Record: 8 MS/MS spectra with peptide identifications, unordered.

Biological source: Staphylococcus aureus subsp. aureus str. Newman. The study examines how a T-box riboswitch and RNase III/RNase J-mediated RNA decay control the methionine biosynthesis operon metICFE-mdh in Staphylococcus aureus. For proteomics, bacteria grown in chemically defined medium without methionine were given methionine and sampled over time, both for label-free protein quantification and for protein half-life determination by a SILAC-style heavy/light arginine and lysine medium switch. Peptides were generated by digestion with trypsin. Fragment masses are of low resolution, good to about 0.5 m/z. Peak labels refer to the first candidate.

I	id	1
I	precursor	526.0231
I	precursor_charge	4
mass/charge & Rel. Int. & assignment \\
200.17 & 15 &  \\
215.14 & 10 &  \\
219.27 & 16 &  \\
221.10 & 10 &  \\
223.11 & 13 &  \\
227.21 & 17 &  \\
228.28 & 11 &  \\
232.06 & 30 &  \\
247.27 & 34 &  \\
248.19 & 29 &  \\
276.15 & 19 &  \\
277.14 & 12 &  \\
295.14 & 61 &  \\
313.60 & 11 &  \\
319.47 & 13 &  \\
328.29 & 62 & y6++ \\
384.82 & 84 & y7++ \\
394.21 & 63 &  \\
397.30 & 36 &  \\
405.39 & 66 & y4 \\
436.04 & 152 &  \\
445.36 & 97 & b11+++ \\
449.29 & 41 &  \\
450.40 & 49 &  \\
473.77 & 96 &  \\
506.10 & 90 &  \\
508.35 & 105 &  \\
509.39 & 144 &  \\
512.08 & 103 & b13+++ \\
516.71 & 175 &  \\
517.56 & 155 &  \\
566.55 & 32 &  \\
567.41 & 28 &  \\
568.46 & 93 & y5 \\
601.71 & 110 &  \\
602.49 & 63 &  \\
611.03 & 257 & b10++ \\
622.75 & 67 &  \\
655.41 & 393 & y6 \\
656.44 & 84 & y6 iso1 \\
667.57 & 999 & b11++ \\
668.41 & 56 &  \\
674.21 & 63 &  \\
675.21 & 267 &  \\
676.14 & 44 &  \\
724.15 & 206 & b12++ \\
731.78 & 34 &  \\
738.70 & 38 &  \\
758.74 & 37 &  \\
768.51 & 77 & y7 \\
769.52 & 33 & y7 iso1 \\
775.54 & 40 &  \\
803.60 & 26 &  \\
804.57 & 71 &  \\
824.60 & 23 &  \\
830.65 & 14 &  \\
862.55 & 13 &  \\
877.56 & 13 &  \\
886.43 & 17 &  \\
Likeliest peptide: DLKLPEHHSYIISYNGSK [0.90]
Molecular formula: C95H145N25O29
Theoretical neutral mass: 2100.0640 Da
Error: -0.3 ppm
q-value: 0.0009

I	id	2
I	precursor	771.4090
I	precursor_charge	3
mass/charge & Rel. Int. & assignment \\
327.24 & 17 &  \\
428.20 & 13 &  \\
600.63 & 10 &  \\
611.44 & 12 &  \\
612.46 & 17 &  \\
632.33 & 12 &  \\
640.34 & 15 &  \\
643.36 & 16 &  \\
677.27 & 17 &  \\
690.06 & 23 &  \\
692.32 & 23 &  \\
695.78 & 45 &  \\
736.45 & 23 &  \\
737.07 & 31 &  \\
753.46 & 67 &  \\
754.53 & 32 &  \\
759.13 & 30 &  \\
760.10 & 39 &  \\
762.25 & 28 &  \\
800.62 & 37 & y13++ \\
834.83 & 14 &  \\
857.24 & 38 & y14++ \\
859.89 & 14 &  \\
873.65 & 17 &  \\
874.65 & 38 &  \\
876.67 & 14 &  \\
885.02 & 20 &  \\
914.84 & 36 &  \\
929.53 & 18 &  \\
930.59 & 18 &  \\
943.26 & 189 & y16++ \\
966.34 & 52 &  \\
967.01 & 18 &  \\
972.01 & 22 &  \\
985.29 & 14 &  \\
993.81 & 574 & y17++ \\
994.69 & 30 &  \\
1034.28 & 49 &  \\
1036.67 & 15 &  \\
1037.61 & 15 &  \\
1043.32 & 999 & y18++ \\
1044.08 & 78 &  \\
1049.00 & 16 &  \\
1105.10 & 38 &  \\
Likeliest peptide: NIVTGDILDLHEVFEDNKIK [0.90]
Molecular formula: C103H166N26O34
Theoretical neutral mass: 2311.2060 Da
Error: -0.3 ppm
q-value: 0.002

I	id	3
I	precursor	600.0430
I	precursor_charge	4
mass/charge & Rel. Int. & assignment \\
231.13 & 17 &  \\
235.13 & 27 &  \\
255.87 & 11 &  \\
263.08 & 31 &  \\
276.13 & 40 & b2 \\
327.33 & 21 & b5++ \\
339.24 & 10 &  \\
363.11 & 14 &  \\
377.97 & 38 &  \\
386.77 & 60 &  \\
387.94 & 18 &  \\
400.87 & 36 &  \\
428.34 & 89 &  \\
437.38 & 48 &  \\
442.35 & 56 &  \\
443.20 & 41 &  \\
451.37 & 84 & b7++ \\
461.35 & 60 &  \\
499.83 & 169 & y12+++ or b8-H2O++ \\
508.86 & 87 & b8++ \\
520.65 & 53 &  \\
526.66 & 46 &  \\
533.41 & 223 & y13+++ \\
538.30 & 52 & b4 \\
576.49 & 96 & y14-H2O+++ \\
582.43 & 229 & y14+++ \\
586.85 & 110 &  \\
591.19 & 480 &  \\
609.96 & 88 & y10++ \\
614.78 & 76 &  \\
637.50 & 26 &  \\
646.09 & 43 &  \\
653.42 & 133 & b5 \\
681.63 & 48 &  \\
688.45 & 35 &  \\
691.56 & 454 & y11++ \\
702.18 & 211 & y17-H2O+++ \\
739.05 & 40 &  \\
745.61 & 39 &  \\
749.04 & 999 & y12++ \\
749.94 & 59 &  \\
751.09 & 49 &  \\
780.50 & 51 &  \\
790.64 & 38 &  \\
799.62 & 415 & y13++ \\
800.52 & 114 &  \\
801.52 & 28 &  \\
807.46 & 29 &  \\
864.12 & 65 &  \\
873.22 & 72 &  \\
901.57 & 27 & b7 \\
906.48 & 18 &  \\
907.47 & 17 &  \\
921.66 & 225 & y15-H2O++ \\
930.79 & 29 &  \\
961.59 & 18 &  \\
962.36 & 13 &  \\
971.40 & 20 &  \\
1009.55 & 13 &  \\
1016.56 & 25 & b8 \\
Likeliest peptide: FKYVDFTDYEQVEKEITDK [0.99]
Molecular formula: C110H161N23O37
Theoretical neutral mass: 2396.1424 Da
Error: +0.2 ppm
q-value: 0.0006

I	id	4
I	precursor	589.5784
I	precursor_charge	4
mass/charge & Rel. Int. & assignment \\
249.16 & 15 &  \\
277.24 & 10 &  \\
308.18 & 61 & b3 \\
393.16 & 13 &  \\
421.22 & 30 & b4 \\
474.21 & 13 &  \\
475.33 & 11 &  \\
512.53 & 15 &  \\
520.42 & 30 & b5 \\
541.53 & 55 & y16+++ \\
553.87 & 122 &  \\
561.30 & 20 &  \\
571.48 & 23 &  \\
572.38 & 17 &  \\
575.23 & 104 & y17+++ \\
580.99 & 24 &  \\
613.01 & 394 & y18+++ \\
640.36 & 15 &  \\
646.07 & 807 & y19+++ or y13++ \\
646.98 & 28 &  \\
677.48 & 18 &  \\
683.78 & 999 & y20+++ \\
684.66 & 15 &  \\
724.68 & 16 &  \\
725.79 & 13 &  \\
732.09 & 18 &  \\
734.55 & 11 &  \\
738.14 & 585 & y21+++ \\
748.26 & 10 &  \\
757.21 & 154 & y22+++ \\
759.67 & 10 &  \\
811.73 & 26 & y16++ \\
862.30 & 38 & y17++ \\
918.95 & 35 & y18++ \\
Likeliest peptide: SGYLVITSDKGLAGAYSANVLKK [0.99]
Molecular formula: C106H175N27O33
Theoretical neutral mass: 2354.2846 Da
Error: -0.0 ppm
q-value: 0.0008

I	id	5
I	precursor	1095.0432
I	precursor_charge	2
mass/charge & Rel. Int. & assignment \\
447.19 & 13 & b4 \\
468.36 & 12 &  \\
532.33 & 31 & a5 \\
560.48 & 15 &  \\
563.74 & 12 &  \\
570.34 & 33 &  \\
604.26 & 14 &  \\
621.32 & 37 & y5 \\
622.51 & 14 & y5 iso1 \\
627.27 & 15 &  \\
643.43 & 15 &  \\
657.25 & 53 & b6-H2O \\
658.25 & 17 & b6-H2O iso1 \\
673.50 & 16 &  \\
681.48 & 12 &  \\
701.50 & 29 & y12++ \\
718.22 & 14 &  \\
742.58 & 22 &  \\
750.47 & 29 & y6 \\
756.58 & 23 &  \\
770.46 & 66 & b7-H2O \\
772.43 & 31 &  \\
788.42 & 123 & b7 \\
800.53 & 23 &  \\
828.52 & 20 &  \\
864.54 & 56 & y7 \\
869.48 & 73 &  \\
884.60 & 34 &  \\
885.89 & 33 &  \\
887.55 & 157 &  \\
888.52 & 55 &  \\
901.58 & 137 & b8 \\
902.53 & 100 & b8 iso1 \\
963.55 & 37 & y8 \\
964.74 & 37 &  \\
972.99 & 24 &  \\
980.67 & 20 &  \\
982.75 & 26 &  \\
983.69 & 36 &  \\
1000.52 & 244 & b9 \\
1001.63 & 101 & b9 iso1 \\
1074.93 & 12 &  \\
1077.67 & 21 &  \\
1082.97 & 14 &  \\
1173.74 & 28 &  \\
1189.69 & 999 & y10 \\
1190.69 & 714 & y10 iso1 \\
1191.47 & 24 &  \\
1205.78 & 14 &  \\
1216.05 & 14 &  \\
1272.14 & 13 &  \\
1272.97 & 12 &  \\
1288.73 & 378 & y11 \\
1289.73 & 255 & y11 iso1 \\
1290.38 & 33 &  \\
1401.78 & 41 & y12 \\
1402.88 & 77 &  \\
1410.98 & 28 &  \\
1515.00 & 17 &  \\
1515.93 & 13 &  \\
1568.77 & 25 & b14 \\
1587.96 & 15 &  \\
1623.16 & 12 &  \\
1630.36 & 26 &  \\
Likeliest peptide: MAEDIDLIVPEVNEPTFTR [0.99]
Molecular formula: C96H153N23O33S
Theoretical neutral mass: 2188.0722 Da
Error: -0.2 ppm
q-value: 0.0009

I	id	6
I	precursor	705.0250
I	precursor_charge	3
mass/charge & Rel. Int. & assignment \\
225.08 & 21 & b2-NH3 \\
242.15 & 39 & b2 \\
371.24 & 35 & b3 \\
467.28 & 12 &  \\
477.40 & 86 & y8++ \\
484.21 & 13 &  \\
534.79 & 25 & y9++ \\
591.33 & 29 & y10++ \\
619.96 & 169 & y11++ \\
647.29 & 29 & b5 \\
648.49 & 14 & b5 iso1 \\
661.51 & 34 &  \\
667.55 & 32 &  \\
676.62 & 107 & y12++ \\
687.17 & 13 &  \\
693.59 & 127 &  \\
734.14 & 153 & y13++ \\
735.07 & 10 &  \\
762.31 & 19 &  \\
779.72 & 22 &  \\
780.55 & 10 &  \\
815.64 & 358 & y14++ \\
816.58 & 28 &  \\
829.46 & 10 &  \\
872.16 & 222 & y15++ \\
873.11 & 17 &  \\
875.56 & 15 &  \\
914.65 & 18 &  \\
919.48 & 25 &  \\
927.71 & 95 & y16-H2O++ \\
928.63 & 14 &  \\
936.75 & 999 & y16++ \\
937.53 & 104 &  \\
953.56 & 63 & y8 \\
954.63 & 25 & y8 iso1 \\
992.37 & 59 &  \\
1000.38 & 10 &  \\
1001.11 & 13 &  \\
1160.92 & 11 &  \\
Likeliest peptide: LQELYDLGIDPFGSKFDR [0.99]
Molecular formula: C97H145N23O30
Theoretical neutral mass: 2112.0528 Da
Error: +0.2 ppm
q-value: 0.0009

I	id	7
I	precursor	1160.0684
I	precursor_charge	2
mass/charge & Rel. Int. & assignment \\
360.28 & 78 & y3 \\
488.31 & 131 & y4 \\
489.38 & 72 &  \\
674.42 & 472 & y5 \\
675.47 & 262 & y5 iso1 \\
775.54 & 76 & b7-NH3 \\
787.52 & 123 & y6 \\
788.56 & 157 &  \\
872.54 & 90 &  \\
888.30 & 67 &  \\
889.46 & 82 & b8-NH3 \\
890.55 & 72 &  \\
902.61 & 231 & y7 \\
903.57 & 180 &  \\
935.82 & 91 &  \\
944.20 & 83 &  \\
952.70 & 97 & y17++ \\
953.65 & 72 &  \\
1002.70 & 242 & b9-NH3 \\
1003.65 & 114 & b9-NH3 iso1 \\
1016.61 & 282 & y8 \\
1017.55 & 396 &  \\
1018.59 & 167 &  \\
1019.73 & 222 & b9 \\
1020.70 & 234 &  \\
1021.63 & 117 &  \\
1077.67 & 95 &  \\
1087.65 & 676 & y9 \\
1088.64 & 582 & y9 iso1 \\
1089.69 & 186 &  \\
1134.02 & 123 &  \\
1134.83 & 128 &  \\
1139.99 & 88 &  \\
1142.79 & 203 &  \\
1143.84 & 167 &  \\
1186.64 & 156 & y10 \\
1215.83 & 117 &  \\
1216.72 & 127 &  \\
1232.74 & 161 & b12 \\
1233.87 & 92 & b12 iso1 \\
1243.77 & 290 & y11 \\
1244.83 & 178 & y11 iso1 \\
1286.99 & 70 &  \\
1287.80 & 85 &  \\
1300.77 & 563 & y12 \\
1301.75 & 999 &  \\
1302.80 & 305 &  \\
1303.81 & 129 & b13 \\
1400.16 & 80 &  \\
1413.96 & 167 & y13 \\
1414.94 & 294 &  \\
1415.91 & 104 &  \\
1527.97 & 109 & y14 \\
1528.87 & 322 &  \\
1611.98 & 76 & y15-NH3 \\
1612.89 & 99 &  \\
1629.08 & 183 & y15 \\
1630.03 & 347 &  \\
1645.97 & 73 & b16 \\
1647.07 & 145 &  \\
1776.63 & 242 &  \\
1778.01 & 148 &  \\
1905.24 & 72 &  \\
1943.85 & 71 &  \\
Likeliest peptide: NGMIQFTNLGGVANDIWQGQR [0.99]
Molecular formula: C100H155N31O31S
Theoretical neutral mass: 2318.1226 Da
Error: -0.2 ppm
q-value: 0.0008

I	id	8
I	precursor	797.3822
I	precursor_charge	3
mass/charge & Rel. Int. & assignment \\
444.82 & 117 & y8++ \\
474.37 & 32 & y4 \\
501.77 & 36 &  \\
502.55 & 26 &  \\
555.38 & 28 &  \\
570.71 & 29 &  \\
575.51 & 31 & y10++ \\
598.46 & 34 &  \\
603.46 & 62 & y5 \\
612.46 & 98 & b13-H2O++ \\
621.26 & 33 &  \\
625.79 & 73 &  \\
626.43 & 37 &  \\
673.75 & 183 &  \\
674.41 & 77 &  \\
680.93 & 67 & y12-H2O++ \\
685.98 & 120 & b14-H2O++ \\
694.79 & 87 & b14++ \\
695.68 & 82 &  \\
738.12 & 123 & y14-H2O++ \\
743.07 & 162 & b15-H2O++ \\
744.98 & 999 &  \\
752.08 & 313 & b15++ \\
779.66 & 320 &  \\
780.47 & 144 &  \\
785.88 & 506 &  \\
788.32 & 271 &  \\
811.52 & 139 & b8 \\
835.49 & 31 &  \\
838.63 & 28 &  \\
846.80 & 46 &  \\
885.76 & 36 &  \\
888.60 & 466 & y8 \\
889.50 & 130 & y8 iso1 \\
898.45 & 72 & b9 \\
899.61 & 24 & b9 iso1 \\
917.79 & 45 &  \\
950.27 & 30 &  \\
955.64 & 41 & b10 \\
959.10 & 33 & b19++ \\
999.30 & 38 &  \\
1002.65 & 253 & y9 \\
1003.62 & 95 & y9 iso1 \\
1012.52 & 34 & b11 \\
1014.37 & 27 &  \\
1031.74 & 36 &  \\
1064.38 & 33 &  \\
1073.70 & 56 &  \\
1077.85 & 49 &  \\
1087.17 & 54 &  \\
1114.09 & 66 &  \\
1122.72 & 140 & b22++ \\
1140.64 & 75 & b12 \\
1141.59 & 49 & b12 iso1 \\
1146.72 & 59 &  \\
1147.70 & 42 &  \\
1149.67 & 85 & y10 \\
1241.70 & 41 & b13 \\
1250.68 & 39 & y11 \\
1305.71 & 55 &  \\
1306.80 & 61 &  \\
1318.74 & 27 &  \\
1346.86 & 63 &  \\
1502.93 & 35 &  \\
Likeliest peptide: SMGATHIISGGQTM[+15.9949]NPSTEDIVK [0.99]
Molecular formula: C98H164N28O37S2
Theoretical neutral mass: 2389.1254 Da
Error: -0.2 ppm
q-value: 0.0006